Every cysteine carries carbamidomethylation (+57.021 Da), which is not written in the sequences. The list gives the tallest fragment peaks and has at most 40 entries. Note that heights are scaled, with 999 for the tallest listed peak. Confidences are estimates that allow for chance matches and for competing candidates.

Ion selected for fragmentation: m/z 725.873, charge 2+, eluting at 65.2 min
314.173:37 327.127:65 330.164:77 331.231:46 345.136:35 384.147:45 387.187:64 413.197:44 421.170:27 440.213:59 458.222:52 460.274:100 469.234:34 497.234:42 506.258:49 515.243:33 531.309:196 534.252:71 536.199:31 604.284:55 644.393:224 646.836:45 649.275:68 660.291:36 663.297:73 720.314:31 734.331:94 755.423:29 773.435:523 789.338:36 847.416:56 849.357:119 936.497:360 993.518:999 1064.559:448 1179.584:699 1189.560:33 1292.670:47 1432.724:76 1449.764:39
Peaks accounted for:
331.231  y3
460.274  y4
531.309  y5
644.393  y6
773.435  y7
936.497  y8
993.518  y9
1064.559  y10
1179.584  y11
1292.670  y12
646.836  y12(2+)
387.187  b4
458.222  b5
515.243  b6
755.423  y7-H2O
440.213  b5-H2O
497.234  b6-H2O
660.291  b7-H2O
789.338  b8-H2O
330.164  int(TID)
421.170  int(AGYE)
Leading candidate: GTIDAGYEIAEIAK (prob. 99%)
Modified residues: none
Molecular formula: C64H103N15O23
Theoretical neutral mass: 1449.7351 Da
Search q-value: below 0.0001
Precursor neutral mass: 1449.731 Da
Stretches of unproven order: G1-T2, I12-K14

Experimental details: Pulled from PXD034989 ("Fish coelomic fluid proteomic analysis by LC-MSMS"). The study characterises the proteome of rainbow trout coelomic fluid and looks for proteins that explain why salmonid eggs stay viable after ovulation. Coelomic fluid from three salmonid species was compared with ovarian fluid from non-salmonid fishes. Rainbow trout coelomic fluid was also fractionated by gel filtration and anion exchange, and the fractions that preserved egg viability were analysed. Protease: trypsin. Which instrument? timsTOF Pro.